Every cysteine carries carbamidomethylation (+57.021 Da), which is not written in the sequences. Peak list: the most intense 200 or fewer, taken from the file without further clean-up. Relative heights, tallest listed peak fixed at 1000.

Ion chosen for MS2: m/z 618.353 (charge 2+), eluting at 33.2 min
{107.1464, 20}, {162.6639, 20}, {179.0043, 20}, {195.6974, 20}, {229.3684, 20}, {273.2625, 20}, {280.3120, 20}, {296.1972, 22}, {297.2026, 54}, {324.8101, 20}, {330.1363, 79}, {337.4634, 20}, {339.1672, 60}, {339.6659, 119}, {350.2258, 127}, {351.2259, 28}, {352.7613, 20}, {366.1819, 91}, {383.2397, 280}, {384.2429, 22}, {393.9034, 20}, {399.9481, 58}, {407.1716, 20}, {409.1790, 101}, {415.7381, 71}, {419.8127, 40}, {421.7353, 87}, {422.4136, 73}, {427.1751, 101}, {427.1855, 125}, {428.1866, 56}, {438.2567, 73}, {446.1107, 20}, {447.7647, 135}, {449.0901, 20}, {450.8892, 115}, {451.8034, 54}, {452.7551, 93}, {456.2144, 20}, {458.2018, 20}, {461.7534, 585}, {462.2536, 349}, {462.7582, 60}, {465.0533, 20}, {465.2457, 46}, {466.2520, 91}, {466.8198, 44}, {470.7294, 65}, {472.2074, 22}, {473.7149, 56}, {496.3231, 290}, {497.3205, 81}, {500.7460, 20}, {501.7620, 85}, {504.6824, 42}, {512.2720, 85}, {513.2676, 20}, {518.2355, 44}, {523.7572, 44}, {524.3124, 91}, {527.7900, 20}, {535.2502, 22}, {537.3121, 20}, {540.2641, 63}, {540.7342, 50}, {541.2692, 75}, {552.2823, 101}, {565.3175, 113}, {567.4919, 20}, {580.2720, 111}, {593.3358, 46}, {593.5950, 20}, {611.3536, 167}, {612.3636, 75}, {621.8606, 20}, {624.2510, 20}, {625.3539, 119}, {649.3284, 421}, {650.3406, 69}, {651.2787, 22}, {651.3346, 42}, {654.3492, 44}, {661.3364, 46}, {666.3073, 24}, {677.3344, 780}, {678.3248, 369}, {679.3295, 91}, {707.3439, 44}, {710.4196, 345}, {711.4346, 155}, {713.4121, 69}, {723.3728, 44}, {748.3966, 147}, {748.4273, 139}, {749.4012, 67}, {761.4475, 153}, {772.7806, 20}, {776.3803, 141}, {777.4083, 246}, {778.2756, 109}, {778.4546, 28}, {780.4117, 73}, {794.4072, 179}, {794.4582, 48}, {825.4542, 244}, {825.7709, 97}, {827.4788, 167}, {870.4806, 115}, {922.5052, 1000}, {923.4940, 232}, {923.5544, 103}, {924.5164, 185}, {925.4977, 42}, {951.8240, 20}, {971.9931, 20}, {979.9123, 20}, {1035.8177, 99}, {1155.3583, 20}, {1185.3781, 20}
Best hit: LSIPDVDLHVK [0.99]
Modified residues: none; Formula: C56H94N14O17; Calculated monoisotopic mass: 1234.6921 Da; Intensity explained: 33%; Cleavages seen: 6 of 10; Residues the ladder does not order: L1-I3, H9-K11
Fragment assignments: y8 922.5052; y8(2+) 461.7534; y8(2+) isotope 462.2536; y6 710.4196; y4 496.3231; y3 383.2397; y7 825.4542; y5 611.3536; int PDVD 427.1855; b6 625.3539; y8-H2O(2+) 452.7551; int PDVDL 540.2641; y8(2+) 2nd isotope 462.7582; int PDVD isotope 428.1866; int VDLH 465.2457; y5-H2O 593.3358; b3-H2O 296.1972; y3 isotope 384.2429

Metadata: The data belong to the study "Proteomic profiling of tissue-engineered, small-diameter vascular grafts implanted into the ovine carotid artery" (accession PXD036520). The biological source of the sample is Ovis aries. Proteomic profiling of biodegradable small-diameter tissue-engineered vascular grafts explanted from the sheep carotid artery after long-term implantation, to find molecular signatures of graft remodelling or failure. Grafts are compared with intact contralateral carotid arteries from the same animals. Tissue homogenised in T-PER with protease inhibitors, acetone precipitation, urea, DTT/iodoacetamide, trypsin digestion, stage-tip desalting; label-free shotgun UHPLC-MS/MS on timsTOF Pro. Proteins were cut into peptides with trypsin. Measurements were performed with timsTOF Pro as the instrument.